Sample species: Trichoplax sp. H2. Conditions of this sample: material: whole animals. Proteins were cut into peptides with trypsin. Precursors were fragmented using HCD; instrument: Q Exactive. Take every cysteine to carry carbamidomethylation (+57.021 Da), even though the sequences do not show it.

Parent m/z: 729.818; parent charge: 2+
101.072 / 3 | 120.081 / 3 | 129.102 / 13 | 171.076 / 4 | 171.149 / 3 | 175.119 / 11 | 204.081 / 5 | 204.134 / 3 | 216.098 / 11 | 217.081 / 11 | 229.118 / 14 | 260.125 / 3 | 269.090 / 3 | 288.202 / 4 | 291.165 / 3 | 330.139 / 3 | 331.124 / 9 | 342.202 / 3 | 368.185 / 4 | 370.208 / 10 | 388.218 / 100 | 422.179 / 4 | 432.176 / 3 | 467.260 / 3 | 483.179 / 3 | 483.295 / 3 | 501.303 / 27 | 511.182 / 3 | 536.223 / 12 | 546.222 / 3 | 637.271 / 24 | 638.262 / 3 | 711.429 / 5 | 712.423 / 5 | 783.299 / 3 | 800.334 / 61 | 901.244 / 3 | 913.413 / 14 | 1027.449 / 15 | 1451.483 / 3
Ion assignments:
y1	175.119
internal NT	216.098
b2	217.081
internal NTN	330.139
b3	331.124
y3	422.179
b4	432.176
y4	536.223
y5	637.271
y6-17	783.299
y6	800.334
y7	913.413
y8	1027.449
Putative peptide: TDNTNIYTNSCR, confident
Modified residues: only the fixed ones | Elemental formula: C57H91N19O24S | Calculated monoisotopic mass: 1457.6205 Da | Share of listed intensity explained: 43% | Bonds covered: 9 of 11 | Protein: Tetraspanin (TRIADDRAFT_63519, B3RLW7) | Position in protein: 191-202 | Observed mass: 1457.621 Da